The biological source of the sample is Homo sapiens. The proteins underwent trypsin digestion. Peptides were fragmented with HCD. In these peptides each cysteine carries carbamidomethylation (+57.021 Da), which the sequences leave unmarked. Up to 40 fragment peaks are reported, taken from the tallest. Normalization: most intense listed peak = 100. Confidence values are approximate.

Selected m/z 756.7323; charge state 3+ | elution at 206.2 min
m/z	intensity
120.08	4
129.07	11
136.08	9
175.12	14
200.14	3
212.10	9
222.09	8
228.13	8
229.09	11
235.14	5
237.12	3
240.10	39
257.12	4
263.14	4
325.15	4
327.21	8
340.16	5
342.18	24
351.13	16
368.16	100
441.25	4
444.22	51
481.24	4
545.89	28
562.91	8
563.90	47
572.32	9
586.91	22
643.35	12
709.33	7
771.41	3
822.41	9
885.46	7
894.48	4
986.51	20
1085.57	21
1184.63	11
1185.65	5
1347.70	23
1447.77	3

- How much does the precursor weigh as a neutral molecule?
  2267.175 Da, which is the difference m/z − 1.00728 multiplied by 3.

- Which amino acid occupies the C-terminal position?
  That is arginine (R).

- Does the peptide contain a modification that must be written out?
  Yes, it bears cyclisation to pyroglutamate on the N-terminus.

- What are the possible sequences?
  (pyro)-QQQLNNLVYVVTNQAKPGDR [high, 99%]

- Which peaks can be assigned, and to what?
  175.12 y1, 444.22 y4, 572.32 y5, 643.35 y6, 771.41 y7, 885.46 y8, 986.51 y9, 1085.57 y10, 1184.63 y11, 1347.70 y12, 894.48 y16^2+, 240.10 b2, 368.16 b3, 481.24 b4, 709.33 b6, 822.41 b7, 222.09 b2-18, 351.13 b3-17, 212.10 a2, 340.16 a3, 200.14 int(AK), 228.13 int(LN), 229.09 int(NN), 235.14 int(VY-28), 257.12 int(QQ), 263.14 int(VY), 327.21 int(NLV), 342.18 int(LNN), 441.25 int(NNLV), 136.08 immonium Y